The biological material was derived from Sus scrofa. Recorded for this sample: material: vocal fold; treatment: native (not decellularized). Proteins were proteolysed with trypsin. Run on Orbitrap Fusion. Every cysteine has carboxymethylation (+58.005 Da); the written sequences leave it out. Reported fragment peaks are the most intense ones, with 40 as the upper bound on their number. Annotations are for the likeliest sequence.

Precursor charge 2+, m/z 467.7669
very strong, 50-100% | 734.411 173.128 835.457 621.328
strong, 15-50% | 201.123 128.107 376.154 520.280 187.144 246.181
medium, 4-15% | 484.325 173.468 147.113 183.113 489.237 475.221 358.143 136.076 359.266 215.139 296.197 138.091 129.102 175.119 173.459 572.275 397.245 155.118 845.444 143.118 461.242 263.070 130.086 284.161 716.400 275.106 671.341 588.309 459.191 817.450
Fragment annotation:
ion	m/z
y1	147.113
y2	246.181
y3	359.266
y4	520.280
y5	621.328
y6	734.411
y7	835.457
b2	201.123
y1-18	129.102
y1-17	130.086
y6-18	716.400
y7-18	817.450
b2-18	183.113
b3-18	296.197
b4-18	397.245
b6-18	671.341
a2	173.128
internal-TL-28	187.144
internal-TL	215.139
internal-TC	263.070
internal-CL	275.106
internal-LTC-18	358.143
internal-LTC	376.154
internal-TCLV	475.221
internal-LTCL	489.237
First choice: VTLTCLVK, probability 0.99
Modified residues: only the fixed ones; Chemical formula: C41H75N9O13S; Calculated monoisotopic mass: 933.5205 Da; Precursor mass error: -1.3 ppm; Explained intensity: 79%; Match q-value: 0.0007; Measured neutral mass: 933.519 Da; Residues the ladder does not order: none